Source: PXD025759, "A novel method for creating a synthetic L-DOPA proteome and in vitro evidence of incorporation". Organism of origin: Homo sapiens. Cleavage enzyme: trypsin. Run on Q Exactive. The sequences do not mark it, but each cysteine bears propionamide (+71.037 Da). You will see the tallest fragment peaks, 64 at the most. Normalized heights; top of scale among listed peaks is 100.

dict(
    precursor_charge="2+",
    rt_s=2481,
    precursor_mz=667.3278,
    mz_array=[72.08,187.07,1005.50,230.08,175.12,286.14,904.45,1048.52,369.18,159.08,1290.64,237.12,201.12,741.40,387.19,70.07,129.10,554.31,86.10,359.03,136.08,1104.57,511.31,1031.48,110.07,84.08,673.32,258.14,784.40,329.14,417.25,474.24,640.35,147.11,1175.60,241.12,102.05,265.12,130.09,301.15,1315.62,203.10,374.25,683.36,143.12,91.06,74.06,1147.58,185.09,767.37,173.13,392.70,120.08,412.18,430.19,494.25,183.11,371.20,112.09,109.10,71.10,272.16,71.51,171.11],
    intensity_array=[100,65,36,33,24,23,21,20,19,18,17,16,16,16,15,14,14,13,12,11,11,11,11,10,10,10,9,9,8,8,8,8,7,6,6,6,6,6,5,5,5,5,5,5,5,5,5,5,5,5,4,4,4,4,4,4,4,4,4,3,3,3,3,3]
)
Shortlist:
  DAVTYTEHAK(carb)R: 50%
  (carb)-DAVTYTEHAKR: 5%
  something else: 45%
The peaks do not settle the modification site.
Neutral mass: 1332.641 Da
Identified fragments (top candidate): 72.08 V immonium, 74.06 T immonium, 102.05 E immonium, 110.07 H immonium, 112.09 R-NH3 immonium, 136.08 Y immonium, 143.12 internal AV-CO, 159.08 a2+, 171.11 internal AV, 173.13 internal VT-CO, 175.12 y1+, 183.11 internal VT-H2O, 187.07 b2+, 201.12 internal VT, 237.12 internal TY-CO, 258.14 a3+, 265.12 internal TY, 272.16 internal AVT, 286.14 b3+, 369.18 b4-H2O+, 387.19 b4+, 392.70 y6++, 417.25 y3+, 474.24 y7++, 554.31 y4+, 683.36 y5+, 767.37 y6-NH3+, 784.40 y6+, 1031.48 y8-NH3+, 1048.52 y8+, 1147.58 y9+